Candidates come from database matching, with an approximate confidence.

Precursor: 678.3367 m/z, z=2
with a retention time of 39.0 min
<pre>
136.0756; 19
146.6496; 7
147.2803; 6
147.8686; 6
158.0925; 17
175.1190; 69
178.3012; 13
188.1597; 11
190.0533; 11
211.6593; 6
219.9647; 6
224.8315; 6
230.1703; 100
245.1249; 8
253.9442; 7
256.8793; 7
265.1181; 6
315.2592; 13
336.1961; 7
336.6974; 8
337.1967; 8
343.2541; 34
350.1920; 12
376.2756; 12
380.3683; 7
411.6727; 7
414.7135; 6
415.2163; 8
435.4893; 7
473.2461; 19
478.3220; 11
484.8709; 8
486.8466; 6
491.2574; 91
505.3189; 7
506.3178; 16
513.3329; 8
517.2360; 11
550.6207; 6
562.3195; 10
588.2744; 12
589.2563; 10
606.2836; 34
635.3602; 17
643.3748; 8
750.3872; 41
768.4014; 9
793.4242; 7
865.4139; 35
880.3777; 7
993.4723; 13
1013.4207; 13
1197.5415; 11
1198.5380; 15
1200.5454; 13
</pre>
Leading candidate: [+229.1629]-LYEDN[+0.9840]QTSR, 0.99
Formula: C54[13C]4H91N14[15N]O22 | Precursor mass error: +1.5 ppm | Bond coverage: 7 of 8 | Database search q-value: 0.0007 | From protein: Guanine nucleotide-binding protein G(z) subunit alpha (Gnaz, O70443) | Organism: Mus musculus | Observed mass: 1354.659 Da
Peak assignments:
imm(Y) 136.0756
y1-NH3 158.0925
y1 175.1190
tag ion 230.1703
y2-NH3 245.1249
a1 315.2592
b1 343.2541
y4-H2O 473.2461
a2 478.3220
y4 491.2574
b2 506.3178
y5-H2O 588.2744
y5-NH3 589.2563
y5 606.2836
b3 635.3602
b4 750.3872
b5 865.4139
b6 993.4723
y8 1013.4207

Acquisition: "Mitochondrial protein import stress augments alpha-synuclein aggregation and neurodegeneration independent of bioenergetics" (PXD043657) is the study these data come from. Material from Mus musculus was analysed. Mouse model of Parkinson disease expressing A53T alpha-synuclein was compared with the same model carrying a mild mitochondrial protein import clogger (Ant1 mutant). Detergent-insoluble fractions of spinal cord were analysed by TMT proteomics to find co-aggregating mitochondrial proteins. The digest was prepared with trypsin. MS used: Orbitrap Fusion Lumos.